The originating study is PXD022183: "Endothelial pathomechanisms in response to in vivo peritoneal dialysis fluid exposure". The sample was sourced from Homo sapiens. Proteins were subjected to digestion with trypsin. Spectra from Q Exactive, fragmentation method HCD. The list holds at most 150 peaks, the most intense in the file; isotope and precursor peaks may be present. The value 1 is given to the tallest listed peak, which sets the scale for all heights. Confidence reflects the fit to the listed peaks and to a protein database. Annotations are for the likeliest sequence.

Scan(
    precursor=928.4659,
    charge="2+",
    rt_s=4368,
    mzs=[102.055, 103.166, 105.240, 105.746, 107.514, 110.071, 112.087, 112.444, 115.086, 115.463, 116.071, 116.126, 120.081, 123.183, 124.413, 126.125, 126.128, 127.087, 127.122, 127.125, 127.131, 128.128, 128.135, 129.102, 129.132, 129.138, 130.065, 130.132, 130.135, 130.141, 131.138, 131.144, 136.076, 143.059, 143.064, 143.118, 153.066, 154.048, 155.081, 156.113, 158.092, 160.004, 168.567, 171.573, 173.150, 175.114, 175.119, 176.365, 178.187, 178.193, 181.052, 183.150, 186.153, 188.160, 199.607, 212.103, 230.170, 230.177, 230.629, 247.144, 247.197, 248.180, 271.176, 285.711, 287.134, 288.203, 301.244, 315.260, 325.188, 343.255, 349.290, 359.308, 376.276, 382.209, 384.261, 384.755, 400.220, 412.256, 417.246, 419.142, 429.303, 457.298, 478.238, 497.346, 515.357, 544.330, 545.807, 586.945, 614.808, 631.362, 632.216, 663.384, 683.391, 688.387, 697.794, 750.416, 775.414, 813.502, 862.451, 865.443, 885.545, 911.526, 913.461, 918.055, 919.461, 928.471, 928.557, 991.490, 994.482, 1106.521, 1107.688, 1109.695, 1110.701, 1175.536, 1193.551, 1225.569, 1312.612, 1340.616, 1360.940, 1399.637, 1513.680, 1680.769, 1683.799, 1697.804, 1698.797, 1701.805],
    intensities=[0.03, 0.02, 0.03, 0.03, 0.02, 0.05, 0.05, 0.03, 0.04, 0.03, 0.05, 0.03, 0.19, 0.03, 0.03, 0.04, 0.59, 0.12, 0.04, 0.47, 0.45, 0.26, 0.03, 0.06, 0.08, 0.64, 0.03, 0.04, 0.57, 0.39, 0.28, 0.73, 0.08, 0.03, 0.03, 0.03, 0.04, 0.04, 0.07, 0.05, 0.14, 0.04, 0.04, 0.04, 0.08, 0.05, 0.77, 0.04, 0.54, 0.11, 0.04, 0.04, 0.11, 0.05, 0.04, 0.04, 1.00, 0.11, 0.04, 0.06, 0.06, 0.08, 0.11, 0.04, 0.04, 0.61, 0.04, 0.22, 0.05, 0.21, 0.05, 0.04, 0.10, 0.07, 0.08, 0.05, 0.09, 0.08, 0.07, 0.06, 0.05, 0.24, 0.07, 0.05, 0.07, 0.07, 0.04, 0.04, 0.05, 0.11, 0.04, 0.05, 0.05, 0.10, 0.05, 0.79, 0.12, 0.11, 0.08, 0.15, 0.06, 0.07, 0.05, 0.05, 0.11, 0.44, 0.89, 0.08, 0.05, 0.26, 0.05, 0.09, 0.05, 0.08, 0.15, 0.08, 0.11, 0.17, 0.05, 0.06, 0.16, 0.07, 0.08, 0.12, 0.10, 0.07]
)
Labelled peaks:
175.119	y1
288.203	y2
417.246	y3
663.384	y5
750.416	y6
865.443	y7
994.482	y8
1225.569	y11
1312.612	y12
1399.637	y13
1513.680	y14
343.255	b1
457.298	b2
544.330	b3
631.362	b4
688.387	b5
775.414	b6
862.451	b7
991.490	b8
1106.521	b9
1193.551	b10
1340.616	b11
158.092	y1-NH3
271.176	y2-NH3
400.220	y3-NH3
1175.536	b10-H2O
315.260	a1
429.303	a2
919.461	prec-H2O++
928.471	prec++
247.144	internal FV
419.142	internal SSED
102.055	imm. E
112.087	imm. R-NH3
120.081	imm. F
230.170	intact tag
126.125	reporter ion
126.128	reporter ion
127.122	reporter ion
127.125	reporter ion
127.131	reporter ion
128.128	reporter ion
128.135	reporter ion
129.132	reporter ion
129.138	reporter ion
130.132	reporter ion
130.135	reporter ion
130.141	reporter ion
131.138	reporter ion
131.144	reporter ion
Peptide call: (tmt)-LNSSGSSEDSFVEIR [very high, 99%]
Error: +0.5 ppm
Matched intensity: 68%
Bond coverage: 14 of 14
Protein's organism: Homo sapiens
Order not shown by the fragments: none